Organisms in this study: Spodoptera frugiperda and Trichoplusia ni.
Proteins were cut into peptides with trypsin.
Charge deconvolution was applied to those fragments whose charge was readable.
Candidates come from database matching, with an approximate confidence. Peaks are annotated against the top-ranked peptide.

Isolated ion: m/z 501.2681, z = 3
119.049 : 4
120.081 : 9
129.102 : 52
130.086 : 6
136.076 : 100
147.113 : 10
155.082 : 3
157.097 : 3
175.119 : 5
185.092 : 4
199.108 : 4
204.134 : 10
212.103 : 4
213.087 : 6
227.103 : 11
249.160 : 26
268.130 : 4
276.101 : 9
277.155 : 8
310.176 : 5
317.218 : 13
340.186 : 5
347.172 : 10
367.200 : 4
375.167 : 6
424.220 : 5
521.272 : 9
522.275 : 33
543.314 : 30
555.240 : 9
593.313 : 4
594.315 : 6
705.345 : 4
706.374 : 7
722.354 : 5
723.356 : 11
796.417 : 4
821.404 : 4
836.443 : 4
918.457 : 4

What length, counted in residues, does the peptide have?
14 residues in total.

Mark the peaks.
136.076 = Imm-Y, 129.102 = y_1-H2O, 543.314 = y_5, 317.218 = y_3, 227.103 = internal PE, 204.134 = y_2, 147.113 = y_1, 555.240 = internal PSTGPD, 706.374 = y_6, 213.087 = internal PD, 130.086 = y_1-NH3, 340.186 = internal PEL, 185.092 = internal PS, 918.457 = y_8, 199.108 = internal PE-CO, 796.417 = b_8, 821.404 = y_7, 157.097 = internal PS-CO, 155.082 = internal GP

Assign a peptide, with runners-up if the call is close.
IKPSTGPDYPELGK
Confidence: very high
Close rivals: none in contention